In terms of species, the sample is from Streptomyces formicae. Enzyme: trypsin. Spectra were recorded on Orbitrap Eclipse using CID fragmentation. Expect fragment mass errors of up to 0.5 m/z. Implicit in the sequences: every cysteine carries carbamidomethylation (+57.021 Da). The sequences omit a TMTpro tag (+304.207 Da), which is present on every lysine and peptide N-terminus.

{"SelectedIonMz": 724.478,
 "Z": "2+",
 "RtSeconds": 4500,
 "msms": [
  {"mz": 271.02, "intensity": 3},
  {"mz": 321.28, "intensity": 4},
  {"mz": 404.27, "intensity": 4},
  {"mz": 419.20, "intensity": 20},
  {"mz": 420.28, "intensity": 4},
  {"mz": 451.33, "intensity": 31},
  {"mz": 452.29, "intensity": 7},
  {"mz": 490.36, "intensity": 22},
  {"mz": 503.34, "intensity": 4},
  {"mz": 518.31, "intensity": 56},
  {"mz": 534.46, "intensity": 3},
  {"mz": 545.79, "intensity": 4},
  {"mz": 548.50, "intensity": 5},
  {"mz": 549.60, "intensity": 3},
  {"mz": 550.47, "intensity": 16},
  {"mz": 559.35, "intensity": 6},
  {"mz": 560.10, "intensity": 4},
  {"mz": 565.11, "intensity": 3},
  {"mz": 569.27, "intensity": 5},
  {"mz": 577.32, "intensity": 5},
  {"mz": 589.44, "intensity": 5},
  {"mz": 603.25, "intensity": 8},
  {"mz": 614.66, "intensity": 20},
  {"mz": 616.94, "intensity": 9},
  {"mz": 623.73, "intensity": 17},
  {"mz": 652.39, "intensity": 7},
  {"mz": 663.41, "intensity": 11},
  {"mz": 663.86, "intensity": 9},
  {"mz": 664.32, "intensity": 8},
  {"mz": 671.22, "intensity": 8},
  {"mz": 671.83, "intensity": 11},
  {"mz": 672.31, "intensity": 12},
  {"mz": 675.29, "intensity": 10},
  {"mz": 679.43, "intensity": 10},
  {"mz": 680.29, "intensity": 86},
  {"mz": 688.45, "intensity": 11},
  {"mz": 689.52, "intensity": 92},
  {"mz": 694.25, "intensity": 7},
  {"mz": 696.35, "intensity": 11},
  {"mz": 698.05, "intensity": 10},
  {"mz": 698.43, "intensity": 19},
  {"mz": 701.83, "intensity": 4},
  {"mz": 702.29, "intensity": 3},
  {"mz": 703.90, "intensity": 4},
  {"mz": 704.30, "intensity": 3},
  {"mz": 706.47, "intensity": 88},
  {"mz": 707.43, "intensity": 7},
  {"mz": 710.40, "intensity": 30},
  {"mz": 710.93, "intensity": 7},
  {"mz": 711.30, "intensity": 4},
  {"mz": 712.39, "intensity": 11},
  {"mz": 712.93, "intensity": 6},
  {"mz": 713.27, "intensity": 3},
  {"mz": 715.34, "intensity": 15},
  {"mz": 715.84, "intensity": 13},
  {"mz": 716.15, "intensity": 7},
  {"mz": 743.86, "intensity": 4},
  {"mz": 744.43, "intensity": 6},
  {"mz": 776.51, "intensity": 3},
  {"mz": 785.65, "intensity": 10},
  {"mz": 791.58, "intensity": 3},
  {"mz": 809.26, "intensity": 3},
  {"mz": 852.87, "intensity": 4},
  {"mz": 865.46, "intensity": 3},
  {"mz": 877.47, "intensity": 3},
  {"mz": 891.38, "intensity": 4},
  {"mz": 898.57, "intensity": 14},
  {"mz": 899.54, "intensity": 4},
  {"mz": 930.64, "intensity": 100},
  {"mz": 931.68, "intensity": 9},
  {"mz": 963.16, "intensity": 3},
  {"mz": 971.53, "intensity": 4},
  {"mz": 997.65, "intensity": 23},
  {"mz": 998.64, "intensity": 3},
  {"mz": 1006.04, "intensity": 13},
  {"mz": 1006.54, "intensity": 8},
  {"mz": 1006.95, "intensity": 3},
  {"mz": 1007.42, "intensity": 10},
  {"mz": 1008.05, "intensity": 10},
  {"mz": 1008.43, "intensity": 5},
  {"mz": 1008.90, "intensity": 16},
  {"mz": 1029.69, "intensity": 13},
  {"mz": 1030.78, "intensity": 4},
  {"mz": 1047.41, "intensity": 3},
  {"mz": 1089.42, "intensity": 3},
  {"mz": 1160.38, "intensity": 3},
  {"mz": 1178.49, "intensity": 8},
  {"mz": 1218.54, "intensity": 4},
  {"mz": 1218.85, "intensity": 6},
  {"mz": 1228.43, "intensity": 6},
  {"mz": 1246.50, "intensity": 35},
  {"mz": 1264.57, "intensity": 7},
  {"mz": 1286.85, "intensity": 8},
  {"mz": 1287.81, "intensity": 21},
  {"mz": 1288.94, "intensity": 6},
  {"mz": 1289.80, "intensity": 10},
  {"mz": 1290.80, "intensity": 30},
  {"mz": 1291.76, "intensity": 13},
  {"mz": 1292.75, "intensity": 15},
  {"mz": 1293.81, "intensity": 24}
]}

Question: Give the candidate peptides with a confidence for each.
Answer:
- NVPGLIVK (0.99)

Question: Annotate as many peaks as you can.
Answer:
| m/z | ion |
|---|---|
| 451.33 | y1 |
| 550.47 | y2 |
| 663.41 | y3 |
| 776.51 | y4 |
| 930.64 | y6 |
| 1029.69 | y7 |
| 419.20 | b1 |
| 518.31 | b2 |
| 672.31 | b4 |
| 898.57 | b6 |
| 997.65 | b7 |
| 490.36 | a2 |
| 715.34 | prec-H2O++ |
| 420.28 | b1 isotope |
| 452.29 | y1 isotope |
| 899.54 | b6 isotope |
| 931.68 | y6 isotope |
| 998.64 | b7 isotope |
| 1030.78 | y7 isotope |

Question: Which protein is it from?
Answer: ATP-grasp domain-containing protein (KY5_4723, A0A291QDG3), residues 19 to 26.

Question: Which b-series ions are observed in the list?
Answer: b1, b2, b4, b6 and b7.

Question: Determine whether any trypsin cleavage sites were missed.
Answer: None.